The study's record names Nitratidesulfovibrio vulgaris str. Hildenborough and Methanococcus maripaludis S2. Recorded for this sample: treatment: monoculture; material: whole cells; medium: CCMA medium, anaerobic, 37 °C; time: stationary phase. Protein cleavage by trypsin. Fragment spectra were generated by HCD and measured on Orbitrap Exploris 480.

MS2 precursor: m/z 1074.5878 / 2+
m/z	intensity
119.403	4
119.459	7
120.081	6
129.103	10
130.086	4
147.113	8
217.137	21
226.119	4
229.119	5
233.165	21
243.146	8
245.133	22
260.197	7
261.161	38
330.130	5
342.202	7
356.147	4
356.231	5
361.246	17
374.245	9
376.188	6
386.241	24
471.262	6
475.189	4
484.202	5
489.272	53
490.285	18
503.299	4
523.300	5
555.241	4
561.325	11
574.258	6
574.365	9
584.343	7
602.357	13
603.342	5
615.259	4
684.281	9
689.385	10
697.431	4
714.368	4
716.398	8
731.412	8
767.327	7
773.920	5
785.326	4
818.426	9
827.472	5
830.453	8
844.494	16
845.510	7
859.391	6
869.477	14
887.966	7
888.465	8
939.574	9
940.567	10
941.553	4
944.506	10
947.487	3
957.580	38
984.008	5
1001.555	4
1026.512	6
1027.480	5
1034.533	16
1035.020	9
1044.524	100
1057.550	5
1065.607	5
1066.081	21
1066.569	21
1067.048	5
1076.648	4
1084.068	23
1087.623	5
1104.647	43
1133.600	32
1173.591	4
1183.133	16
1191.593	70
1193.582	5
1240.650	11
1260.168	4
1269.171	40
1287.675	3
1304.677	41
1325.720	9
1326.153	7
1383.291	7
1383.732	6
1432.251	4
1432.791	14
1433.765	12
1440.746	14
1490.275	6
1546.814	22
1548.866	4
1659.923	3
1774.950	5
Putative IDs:
  FLIDINKLFPEEQAETLK (confidence 50%)
  FLIDINKLFPEEQAETIK (confidence 50%)
These differ only by I and L, which have the same mass.
Measured neutral mass: 2147.161 Da
Peak labels, taking the likeliest candidate:
ion	m/z
y1	147.113
y2	260.197
y3	361.246
y4	490.285
y5	561.325
y6	689.385
y7	818.426
y9	1044.524
y10	1191.593
y11	1304.677
y13	1546.814
y14++	830.453
y15++	887.966
y16++	944.506
b2	261.161
b3	374.245
b4	489.272
b5	602.357
b6	716.398
b7	844.494
b8	957.580
b9	1104.647
y1-H2O	129.103
y1-NH3	130.086
y9-H2O	1026.512
y10-H2O	1173.591
b3-H2O	356.231
b4-H2O	471.262
b5-H2O	584.343
b7-NH3	827.472
b8-H2O	939.574
b9-NH3	1087.623
a2	233.165
a5	574.365
a9	1076.648
precursor-NH3++	1066.081
int. ID	229.119
int. NK	243.146
int. LID	342.202
int. PEE	356.147
int. PEEQ	484.202
int. NKLF	503.299
int. PEEQA	555.241
int. PEEQAE	684.281
imm F	120.081
y15++ M+1	888.465
Likely also present: MLVDDLGDVVVTNDGVTILREMSVEHPAAK, 3+, precursor 1075.22. Ions: b2 245.133, y4 386.241, y5 523.300, b5 574.258, b8 859.391